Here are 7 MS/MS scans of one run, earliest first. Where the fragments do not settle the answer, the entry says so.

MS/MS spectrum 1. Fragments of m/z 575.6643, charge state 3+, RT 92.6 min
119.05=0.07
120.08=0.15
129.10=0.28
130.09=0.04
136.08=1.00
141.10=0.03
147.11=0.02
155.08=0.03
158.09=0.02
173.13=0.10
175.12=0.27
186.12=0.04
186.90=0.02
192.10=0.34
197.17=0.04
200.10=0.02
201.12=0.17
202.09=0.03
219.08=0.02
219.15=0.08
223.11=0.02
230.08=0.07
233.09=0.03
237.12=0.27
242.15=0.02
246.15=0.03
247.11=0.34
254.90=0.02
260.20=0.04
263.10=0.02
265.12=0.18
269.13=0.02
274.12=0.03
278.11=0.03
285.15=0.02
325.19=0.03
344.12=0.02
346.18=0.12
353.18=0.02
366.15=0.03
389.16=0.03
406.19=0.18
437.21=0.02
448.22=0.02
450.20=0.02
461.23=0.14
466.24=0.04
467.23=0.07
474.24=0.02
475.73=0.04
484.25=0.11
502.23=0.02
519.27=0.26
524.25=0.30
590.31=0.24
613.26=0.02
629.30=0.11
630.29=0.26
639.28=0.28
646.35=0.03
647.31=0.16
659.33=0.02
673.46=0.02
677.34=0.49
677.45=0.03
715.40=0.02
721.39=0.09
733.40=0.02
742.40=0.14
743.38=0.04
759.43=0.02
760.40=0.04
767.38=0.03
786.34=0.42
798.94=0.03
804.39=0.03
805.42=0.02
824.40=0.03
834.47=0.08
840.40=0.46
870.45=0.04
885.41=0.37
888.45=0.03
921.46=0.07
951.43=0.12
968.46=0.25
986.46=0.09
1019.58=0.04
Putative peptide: KISMFVK[+57.0215]LFGQELK (prob. 0.35); alternatively anything else (prob. 0.65)
Fragment annotation: F immonium 120.08; y1-H2O 129.10; y1-NH3 130.09; y1 147.11; y2 260.20; b5-NH3 590.31; y6 721.39; b12^2 733.40; y12^2 742.40; y13^2 798.94; y7 834.47; y8 1019.58

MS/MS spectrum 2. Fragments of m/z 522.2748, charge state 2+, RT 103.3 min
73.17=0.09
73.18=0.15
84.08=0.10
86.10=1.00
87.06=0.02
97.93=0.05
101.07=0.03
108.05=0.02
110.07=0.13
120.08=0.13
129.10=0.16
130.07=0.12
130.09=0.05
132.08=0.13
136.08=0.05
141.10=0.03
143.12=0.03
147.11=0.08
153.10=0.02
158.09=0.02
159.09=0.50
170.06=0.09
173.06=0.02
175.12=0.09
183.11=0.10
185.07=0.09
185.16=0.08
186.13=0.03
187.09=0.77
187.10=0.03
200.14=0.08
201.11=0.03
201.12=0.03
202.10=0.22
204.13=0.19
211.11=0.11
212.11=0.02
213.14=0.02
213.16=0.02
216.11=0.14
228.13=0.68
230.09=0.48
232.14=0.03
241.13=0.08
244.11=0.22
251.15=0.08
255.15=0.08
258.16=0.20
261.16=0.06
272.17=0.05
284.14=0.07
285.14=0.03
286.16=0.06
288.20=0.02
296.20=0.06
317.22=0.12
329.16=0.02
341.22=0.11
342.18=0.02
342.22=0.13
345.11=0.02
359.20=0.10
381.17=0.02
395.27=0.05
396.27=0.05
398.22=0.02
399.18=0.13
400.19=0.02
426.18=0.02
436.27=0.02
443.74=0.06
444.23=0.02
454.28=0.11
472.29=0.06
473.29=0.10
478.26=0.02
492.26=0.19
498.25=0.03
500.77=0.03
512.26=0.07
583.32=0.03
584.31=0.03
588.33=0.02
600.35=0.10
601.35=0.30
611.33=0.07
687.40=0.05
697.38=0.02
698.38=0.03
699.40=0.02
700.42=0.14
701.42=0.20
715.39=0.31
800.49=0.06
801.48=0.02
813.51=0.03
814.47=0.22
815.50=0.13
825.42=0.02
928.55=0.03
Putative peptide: [+43.0058]-WVNFHLGK (prob. 0.85); alternatively anything else (prob. 0.15)
Fragment annotation: K-NH3 immonium 84.08; L/I immonium 86.10; N immonium 87.06; H immonium 110.07; F immonium 120.08; y1-H2O 129.10; y1-NH3 130.09; y1 147.11; W immonium 159.09; y2-H2O 186.13; y2-NH3 187.10; a1 202.10; y2 204.13; b1 230.09; y3 317.22; b2 329.16; int FHL 398.22; int NFH 399.18; b3-NH3 426.18; y4-H2O 436.27; y4 454.28; int VNFH 498.25; int NFHL 512.26; y5 601.35; y6 715.39

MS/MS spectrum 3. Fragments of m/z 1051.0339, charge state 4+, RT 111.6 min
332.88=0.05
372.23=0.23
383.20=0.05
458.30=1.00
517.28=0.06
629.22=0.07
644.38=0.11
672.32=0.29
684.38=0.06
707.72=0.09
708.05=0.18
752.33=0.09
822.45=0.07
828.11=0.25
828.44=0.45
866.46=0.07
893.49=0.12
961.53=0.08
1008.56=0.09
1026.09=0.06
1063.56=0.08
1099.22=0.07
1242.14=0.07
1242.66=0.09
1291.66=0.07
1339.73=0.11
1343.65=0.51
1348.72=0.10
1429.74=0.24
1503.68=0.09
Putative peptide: KP[+15.9949]LGYVYGNGKPTAPIHLEAFVDLTC[+57.0215]PDC[+57.0215]QQAWPTIK (prob. 0.10); alternatively KPLGYVYGNGKP[+15.9949]TAPIHLEAFVDLTC[+57.0215]PDC[+57.0215]QQAWPTIK (prob. 0.10); alternatively KPLGYVYGNGKPTAP[+15.9949]IHLEAFVDLTC[+57.0215]PDC[+57.0215]QQAWPTIK (prob. 0.10); alternatively KPLGYVYGNGKPTAPIH[+15.9949]LEAFVDLTC[+57.0215]PDC[+57.0215]QQAWPTIK (prob. 0.10); alternatively anything else (prob. 0.60)
The peaks do not settle the modification site.
Fragment annotation for the leading candidate: y4 458.30; y5 644.38; y11^2 672.32; y12^2 752.33; b16-NH3^2 828.44; b24^3 866.46; b23^2 1242.66; y11 1343.65; b26^2 1429.74; y12 1503.68

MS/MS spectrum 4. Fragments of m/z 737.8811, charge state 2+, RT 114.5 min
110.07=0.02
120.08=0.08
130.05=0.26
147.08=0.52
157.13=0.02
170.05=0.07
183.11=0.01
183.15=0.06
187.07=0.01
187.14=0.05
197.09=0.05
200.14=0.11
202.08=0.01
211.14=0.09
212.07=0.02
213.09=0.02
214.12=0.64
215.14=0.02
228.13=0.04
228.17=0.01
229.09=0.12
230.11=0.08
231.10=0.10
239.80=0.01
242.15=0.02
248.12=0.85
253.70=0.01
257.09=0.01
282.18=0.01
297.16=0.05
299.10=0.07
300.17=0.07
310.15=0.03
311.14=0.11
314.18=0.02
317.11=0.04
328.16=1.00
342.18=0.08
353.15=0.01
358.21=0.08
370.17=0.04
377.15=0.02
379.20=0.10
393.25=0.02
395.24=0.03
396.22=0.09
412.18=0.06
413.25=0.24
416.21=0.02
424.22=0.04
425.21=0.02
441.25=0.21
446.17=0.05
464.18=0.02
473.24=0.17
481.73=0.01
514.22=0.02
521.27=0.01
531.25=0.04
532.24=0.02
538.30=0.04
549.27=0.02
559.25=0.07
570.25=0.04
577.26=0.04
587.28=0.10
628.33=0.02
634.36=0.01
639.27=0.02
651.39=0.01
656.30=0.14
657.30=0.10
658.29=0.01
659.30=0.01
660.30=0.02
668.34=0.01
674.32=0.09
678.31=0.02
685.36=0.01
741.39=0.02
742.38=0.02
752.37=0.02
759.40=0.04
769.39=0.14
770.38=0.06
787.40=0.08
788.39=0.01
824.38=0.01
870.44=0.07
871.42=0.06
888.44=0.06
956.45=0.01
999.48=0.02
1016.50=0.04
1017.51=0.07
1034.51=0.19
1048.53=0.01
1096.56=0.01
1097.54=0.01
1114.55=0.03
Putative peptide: VNNIPIFD[+57.0215]GSITQ (prob. 0.70); alternatively anything else (prob. 0.30)
Fragment annotation: F immonium 120.08; y1-NH3 130.05; y1 147.08; int IP-CO 183.15; int IT-CO 187.14; b2-NH3 197.09; int NI-CO 200.14; int IP 211.14; b2 214.12; int IT 215.14; int NI 228.13; int NN 229.09; y2-H2O 230.11; y2-NH3 231.10; y2 248.12; int D[+57.0215]GS-H2O 299.10; a3 300.17; b3-H2O 310.15; b3-NH3 311.14; int D[+57.0215]GS 317.11; b3 328.16; int NNI 342.18; int PIF 358.21; int FD[+57.0215]G 377.15; a4 413.25; b4-NH3 424.22; b4 441.25; int FD[+57.0215]GS 464.18; b5 538.30; int PIFD[+57.0215]G 587.28; b6 651.39; y6-H2O 659.30; int PIFD[+57.0215]GS 674.32; y7 824.38; y9-H2O 1016.50; y9 1034.51; b10 1114.55

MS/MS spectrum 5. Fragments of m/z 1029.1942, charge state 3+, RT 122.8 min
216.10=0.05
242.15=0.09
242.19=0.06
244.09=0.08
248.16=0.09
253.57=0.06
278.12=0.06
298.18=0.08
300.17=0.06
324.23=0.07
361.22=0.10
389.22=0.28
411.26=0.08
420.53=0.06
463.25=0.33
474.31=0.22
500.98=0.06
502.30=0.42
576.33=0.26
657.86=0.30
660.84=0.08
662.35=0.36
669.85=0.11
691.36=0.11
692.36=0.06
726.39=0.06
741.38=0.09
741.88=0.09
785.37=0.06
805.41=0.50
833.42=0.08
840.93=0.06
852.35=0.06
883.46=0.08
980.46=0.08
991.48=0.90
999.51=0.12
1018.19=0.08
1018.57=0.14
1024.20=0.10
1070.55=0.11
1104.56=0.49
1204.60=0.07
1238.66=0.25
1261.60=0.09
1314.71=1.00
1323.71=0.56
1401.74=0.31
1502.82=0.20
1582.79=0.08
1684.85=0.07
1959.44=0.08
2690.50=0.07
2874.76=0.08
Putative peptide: AGLFLKPSGFGYNETTSPLLWNDLSQTK at M+1 (prob. 0.99)
Fragment annotation: int SQ 216.10; b3 242.15; int LK 242.19; int NE 244.09; y2 248.16; int SPL 298.18; int LW 300.17; int PLL 324.23; a4 361.22; b4 389.22; int SPLL 411.26; y4 463.25; a5 474.31; b5 502.30; y5 576.33; y11^2 657.86; y6 691.36; b14^2 741.38; b14^2 M+1 741.88; y7 805.41; b16-H2O^2 833.42; y8 991.48; b10 1018.57; y9 1104.56; b12 1238.66; y11 1314.71; y12 1401.74; b15 1582.79

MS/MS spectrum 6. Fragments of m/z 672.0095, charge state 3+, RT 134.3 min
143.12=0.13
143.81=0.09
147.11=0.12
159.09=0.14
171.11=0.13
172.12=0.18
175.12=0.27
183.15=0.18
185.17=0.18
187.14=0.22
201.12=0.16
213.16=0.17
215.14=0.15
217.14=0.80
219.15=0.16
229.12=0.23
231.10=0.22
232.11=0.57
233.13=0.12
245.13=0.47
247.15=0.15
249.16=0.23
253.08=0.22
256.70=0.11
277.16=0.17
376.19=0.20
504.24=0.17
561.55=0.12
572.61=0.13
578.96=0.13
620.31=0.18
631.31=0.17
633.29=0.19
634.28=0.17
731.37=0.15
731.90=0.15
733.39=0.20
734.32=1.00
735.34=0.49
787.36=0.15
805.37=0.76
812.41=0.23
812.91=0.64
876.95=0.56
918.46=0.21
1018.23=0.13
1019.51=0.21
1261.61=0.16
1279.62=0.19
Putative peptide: MLFVEIPYTLATEEAER at M+2 (prob. 0.99)
Fragment annotation: y1 175.12; int TL-CO 187.14; int VE-CO 201.12; int TL 215.14; a2 217.14; int FV-CO 219.15; int VE 229.12; int TE 231.10; b2 245.13; int FV 247.15; int FVE 376.19; y4 504.24; b5 620.31; y11-H2O^2 631.31; y5 633.29; b6 733.39; y6 734.32; y7-H2O 787.36; y7 805.37; y8 918.46; y9 1019.51; y11-H2O 1261.61; y11 1279.62

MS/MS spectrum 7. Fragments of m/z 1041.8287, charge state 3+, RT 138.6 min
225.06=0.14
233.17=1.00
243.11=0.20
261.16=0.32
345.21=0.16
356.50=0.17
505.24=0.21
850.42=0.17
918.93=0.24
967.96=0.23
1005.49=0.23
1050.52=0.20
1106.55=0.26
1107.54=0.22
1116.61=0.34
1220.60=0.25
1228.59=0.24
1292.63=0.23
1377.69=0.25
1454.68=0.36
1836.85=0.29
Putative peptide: FIEDYIQNYVYAFYANTHTTTTTTSR at M+3 (prob. 0.85); alternatively anything else (prob. 0.15)
Fragment annotation: a2 233.17; int QN 243.11; b2 261.16; b4 505.24; y8-H2O 850.42; y17^2 967.96; y9 1005.49; y10 1106.55; y11 1220.60; y13 1454.68

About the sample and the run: The sample comes from Nematostella vectensis. Digestion was done with trypsin. Fragmentation was carried out by HCD, with Q Exactive as the instrument.